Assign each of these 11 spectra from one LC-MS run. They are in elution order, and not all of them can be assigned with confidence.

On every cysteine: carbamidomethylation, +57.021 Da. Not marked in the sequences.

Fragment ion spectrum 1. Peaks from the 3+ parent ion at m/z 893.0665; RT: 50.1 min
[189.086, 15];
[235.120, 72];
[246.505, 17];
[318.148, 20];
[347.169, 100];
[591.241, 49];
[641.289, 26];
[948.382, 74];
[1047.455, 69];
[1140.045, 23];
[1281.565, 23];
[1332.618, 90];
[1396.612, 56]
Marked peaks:
* 347.169 = y3
* 591.241 = y5
* 948.382 = y8
* 1047.455 = y9
* 189.086 = b2
* 1281.565 = b12
* 641.289 = b12^2+
* 1396.612 = b13
* 318.148 = b3-H2O
* 1332.618 = b13-CH4SO
* 235.120 = internal-PH
Best hit: STFTGADNIAM[Oxidation]RDPHVIEDEN[Deamidated]GDR
Probability: 90%

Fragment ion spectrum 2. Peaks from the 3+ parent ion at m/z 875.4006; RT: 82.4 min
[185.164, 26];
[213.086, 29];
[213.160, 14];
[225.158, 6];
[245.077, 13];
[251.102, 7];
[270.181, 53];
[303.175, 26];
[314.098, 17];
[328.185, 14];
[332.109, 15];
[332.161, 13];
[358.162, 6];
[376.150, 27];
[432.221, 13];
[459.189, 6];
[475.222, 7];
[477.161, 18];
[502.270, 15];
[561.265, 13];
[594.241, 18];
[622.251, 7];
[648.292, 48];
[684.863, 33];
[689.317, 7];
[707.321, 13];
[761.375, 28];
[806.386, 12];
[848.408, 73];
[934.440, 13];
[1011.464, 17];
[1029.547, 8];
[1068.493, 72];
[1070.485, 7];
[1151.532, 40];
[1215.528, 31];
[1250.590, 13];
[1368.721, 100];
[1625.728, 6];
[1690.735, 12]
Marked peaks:
* 303.175 = y2
* 432.221 = y3
* 561.265 = y4
* 648.292 = y5
* 761.375 = y6
* 848.408 = y7
* 1011.464 = y8
* 1068.493 = y9
* 1215.528 = y10
* 213.160 = b2
* 328.185 = b3
* 707.321 = b6
* 806.386 = b7
* 934.440 = b8
* 1151.532 = y10-CH4SO
* 1250.590 = y11-CH4SO
* 1625.728 = y14-CH4SO
* 689.317 = b6-H2O
* 185.164 = a2
* 213.086 = internal-PD
* 245.077 = internal-DE
* 251.102 = internal-SY
* 314.098 = internal-DES-H2O
* 332.109 = internal-DES
* 358.162 = internal-IDE
* 376.150 = internal-PDY
* 622.251 = internal-PDYVM[Oxidation]
Best hit: VIDESYVQPDYVM[Oxidation]GYSLSEEQR via the M+1 peak
Probability: 99%

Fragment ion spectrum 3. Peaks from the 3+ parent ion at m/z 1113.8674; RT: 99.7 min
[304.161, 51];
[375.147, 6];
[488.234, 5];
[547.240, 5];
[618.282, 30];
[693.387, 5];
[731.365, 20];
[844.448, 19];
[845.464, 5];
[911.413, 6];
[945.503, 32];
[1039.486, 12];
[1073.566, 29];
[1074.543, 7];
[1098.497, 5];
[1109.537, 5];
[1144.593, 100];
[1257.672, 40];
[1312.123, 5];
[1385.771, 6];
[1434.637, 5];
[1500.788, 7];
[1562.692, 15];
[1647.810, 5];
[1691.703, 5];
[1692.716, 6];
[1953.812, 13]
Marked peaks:
* 304.161 = y2
* 547.240 = y4
* 618.282 = y5
* 731.365 = y6
* 844.448 = y7
* 945.503 = y8
* 1073.566 = y9
* 1144.593 = y10
* 1257.672 = y11
* 1385.771 = y12
* 693.387 = y12^2+
* 1500.788 = y13
* 1312.123 = y22^2+
* 488.234 = b5
* 911.413 = b9
* 1039.486 = b10
* 1434.637 = b13
* 1692.716 = b15
* 1098.497 = b19^2+
* 375.147 = internal-TSDA
Best hit: LTSDAQTGHQMTYQ[Deamidated]EFDKIAQTLIAQDER
Probability: 60%
Close rivals: LTSDAQTGHQMTYQEFDKIAQTLIAQDER via the M+1 peak (prob. 25%)
Either deamidation, or the instrument picked a heavier isotope.

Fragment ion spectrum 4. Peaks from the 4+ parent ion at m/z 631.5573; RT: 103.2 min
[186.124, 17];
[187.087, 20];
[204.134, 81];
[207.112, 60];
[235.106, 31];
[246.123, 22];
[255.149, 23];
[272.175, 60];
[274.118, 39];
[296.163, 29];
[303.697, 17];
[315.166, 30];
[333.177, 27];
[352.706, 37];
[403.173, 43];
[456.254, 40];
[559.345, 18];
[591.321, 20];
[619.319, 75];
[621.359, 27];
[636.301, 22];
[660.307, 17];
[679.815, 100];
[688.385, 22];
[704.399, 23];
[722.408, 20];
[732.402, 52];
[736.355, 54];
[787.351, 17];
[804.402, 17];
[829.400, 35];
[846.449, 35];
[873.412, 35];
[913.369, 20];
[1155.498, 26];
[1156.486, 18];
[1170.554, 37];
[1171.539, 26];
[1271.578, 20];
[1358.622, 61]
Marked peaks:
* 621.359 = y5
* 722.408 = y6
* 456.254 = b4
* 619.319 = b5
* 732.402 = b6
* 846.449 = b7
* 787.351 = b13^2+
* 704.399 = y6-H2O
* 352.706 = y6-H2O^2+
* 591.321 = a5
Best hit: AIRDYLNQADFIDVETPYLTK with a calcium ion in place of two protons (+37.947 Da); the site is not settled
Probability: 40%

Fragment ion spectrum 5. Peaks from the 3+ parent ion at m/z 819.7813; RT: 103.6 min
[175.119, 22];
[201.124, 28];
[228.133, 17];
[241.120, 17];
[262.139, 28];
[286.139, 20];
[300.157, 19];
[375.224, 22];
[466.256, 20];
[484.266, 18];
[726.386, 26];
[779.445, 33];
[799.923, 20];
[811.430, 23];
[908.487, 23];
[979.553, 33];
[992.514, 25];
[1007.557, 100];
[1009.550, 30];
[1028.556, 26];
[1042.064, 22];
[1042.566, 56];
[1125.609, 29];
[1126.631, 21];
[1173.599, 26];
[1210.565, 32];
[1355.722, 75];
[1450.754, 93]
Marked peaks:
* 262.139 = y2
* 375.224 = y3
* 1009.550 = y9
* 1450.754 = y14
* 286.139 = b3
* 811.430 = b8
* 908.487 = b9
* 1007.557 = b10
* 992.514 = b20^2+
* 1042.064 = b21^2+
* 1042.566 = y20-NH3^2+
* 201.124 = a2
Best hit: LDGAAQRVPVPTGSVTELVAVLDK and a sodium ion in place of a proton (+21.982 Da), position not fixed by the fragments
Probability: 40%

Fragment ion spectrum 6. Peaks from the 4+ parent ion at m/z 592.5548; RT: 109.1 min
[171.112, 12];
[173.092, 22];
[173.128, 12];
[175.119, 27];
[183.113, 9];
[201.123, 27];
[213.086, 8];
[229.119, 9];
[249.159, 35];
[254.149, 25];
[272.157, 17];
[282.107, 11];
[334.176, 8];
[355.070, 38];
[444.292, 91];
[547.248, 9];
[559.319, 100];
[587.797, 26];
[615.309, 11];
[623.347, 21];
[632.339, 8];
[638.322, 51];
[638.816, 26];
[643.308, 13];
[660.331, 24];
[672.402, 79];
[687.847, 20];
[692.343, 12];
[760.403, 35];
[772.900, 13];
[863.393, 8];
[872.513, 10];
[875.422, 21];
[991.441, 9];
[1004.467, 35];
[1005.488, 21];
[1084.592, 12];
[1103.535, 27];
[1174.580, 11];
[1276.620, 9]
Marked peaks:
* 175.119 = y1
* 638.322 = y5
* 632.339 = y11^2+
* 1005.488 = y17^2+
* 875.422 = b7
* 1004.467 = b8
* 1103.535 = b9
* 692.343 = y6-NH3
* 623.347 = y11-H2O^2+
* 587.797 = p-H2O^4+
Best hit: IRSFNQEEVIELAQAYSGRR via the M+1 peak
Probability: 50%
Close rivals: IRSFNQEEVIELAQ[Deamidated]AYSGRR (prob. 15%)
Either deamidation, or the instrument picked a heavier isotope.

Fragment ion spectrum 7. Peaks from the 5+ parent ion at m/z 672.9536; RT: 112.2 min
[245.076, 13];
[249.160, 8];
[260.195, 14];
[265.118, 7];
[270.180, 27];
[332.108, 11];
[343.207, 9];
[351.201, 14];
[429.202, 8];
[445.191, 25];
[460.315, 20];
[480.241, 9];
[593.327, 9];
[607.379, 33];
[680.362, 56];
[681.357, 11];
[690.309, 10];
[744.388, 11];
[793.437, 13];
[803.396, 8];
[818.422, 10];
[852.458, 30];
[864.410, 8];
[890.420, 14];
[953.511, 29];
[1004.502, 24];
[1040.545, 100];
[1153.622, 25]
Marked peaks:
* 351.201 = y3
* 480.241 = y4
* 593.327 = y5
* 680.362 = y6
* 793.437 = y7
* 445.191 = b4
* 332.108 = internal-SDE
Best hit: LSDEIAFLQEHLSQGKDTVPLSGTLSLEFGK via the M+1 peak
Probability: 60%

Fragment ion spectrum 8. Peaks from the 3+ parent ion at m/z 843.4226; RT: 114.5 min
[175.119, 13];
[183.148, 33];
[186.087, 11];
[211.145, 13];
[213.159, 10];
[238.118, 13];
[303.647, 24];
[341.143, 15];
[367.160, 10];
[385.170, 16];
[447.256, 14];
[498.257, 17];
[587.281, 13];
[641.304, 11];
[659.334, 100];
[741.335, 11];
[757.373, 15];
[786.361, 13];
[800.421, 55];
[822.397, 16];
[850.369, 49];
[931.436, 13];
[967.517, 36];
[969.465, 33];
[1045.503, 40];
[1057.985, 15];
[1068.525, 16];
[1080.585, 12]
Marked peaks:
* 447.256 = y5
* 659.334 = y7
* 822.397 = y8
* 969.465 = y9
* 1068.525 = y10
* 850.369 = b9
* 385.170 = internal-PGTE
* 498.257 = internal-PGTEI
Best hit: AAM[Oxidation]AGFADVPGTEIIVFYPN[Deamidated]GGVSK
Probability: 85%

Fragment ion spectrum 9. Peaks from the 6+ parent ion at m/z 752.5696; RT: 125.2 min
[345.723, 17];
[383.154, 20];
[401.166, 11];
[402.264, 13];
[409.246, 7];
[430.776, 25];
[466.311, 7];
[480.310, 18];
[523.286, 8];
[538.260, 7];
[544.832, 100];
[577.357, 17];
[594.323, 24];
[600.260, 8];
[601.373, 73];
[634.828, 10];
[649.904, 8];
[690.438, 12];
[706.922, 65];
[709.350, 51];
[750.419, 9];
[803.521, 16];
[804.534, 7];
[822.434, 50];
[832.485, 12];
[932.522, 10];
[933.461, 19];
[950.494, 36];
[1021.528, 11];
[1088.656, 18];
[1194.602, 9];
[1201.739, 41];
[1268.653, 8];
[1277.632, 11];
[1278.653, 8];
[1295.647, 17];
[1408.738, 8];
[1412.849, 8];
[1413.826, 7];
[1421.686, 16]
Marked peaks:
* 409.246 = y3
* 523.286 = y4
* 594.323 = y5
* 709.350 = y6
* 822.434 = y7
* 950.494 = y8
* 1021.528 = y9
* 1421.686 = y13
* 577.357 = b5
* 690.438 = b6
* 345.723 = b6^2+
* 803.521 = b7
* 402.264 = b7^2+
* 430.776 = b8^2+
* 480.310 = b9^2+
* 1088.656 = b10
* 544.832 = b10^2+
* 1201.739 = b11
* 601.373 = b11^2+
* 649.904 = b12^2+
* 706.922 = b13^2+
* 933.461 = y8-NH3
* 832.485 = b16-H2O^2+
* 401.166 = internal-TPSD
* 600.260 = internal-PSDTAQ
Best hit: RVLAHLLGVELPNPATISEESIVIAHDLTPSDTAQLDANYVK
Probability: 90%

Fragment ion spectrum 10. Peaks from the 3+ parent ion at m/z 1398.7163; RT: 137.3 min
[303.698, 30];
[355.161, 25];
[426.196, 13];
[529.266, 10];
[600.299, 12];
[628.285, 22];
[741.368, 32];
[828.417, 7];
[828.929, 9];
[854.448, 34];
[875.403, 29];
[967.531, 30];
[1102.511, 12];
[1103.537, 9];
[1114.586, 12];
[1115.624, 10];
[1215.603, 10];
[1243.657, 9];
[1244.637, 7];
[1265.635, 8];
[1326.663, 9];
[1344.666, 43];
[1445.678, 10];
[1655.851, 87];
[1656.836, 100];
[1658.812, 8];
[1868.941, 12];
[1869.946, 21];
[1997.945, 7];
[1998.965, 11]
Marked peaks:
* 529.266 = y5
* 600.299 = y6
* 875.403 = y9
* 1102.511 = y11
* 1215.603 = y12
* 1344.666 = y13
* 1445.678 = y14
* 1655.851 = y16
* 828.417 = y16^2+
* 1868.941 = y19
* 1997.945 = y20
* 628.285 = b6
* 741.368 = b7
* 854.448 = b8
* 967.531 = b9
* 1114.586 = b10
* 1243.657 = b11
* 1326.663 = b12-H2O
* 355.161 = internal-PQE
* 426.196 = internal-PQEA
* 1869.946 = y19 isotope
* 1998.965 = y20 isotope
Best hit: FGNTHALILFETPQEALEAIEGGVPITELNIGSMAHSTGK via the M+1 peak
Probability: 90%

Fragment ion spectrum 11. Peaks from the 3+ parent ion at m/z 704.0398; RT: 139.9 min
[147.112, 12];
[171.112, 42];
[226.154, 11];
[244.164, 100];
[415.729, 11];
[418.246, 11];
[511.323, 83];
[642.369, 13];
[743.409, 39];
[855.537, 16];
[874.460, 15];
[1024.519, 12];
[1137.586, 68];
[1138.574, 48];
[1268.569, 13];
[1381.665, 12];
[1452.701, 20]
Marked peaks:
* 147.112 = y1
* 244.164 = y2
* 511.323 = y5
* 743.409 = y7
* 171.112 = b2
* 1137.586 = b12
* 226.154 = y2-H2O
Best hit: LGAGFIVALTGDVMTMPGLPK with a sodium ion in place of a proton (+21.982 Da) (unlocalised)
Probability: 90%

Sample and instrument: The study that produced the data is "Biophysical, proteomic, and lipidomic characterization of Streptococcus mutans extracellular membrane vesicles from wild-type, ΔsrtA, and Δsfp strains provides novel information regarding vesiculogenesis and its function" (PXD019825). The biological source of the sample is Streptococcus mutans serotype C. Experimental condition: material: cytoplasmic membrane; medium: Terleckyj defined medium; genotype: srtA deletion. Cleavage enzyme: trypsin. The peptides were measured on Q Exactive HF.